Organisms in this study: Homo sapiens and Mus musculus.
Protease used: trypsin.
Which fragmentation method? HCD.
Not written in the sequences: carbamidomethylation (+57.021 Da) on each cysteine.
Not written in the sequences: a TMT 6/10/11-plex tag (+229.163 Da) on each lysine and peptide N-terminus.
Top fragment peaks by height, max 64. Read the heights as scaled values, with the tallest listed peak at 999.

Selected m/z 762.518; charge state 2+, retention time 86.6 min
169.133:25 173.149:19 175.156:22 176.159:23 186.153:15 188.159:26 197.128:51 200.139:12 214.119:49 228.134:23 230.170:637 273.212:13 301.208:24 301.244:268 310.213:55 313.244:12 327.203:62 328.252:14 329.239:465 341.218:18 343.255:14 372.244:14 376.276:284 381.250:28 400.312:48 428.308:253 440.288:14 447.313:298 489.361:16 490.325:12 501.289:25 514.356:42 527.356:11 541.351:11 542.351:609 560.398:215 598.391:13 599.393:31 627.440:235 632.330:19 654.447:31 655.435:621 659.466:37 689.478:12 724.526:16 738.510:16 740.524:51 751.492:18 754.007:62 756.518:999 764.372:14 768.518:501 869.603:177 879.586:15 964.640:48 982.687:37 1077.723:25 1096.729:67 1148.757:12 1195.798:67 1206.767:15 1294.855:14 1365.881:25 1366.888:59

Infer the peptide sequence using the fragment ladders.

Precursor at m/z 762.518 and 2+, hence neutral mass 1523.021 Da.

y-ion series, C-terminus onward, starting at 19.018 (water plus a proton):
y1 376.276: +357.258 = K(+229.16)
y2 447.313: +71.037 = A
y3 560.398: +113.085 = L/I
y4 659.466: +99.068 = V
y5 756.518: +97.052 = P
y6 869.603: +113.085 = L/I
y7 982.687: +113.084 = L/I
y8 1096.729: +114.042 = N
y9 1195.798: +99.069 = V
Beyond the last y ion, up to the whole peptide (MH+): 328.23 = V with the terminal +229.16

b series | from N-terminus | start H+ (1.007):
b1 329.239: +328.232 = V with the terminal +229.16
b2 428.308: +99.069 = V
b3 542.351: +114.043 = N
b4 655.435: +113.084 = L/I
b5 768.518: +113.083 = L/I
b7 964.640: +196.122 = a mass that would fit P + V
b8 1077.723: +113.083 = L/I
b9 1148.757: +71.034 = A
Remaining mass between the last b ion and MH+ - H2O: 357.26 = K(+229.16)

Peptide: VVNIIPVIAK | calculated mass: 1523.022 Da. Telling L from I takes more than these masses.

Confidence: almost certain, 99%
Annotated peaks: 756.518 [y5], 230.170 [intact tag], 655.435 [b4], 542.351 [b3], 768.518 [b5], 329.239 [b1], 447.313 [y2], 376.276 [y1], 301.244 [a1], 428.308 [b2], 627.440 [a4], 560.398 [y3], 869.603 [y6], 1195.798 [y9], 1096.729 [y8], 327.203 [VNI internal], 754.007 [parent-NH3++], 310.213 [IPV internal], 197.128 [PV internal], 740.524 [a5], 214.119 [VN internal], 964.640 [b7], 400.312 [a2], 514.356 [a3], 982.687 [y7], 659.466 [y4], 381.250 [PVIA internal], 1077.723 [b8], 169.133 [PV-CO internal], 228.134 [NI internal], 751.492 [b5-NH3], 341.218 [NII internal], 440.288 [VNII internal], 200.139 [NI-CO internal], 1148.757 [b9]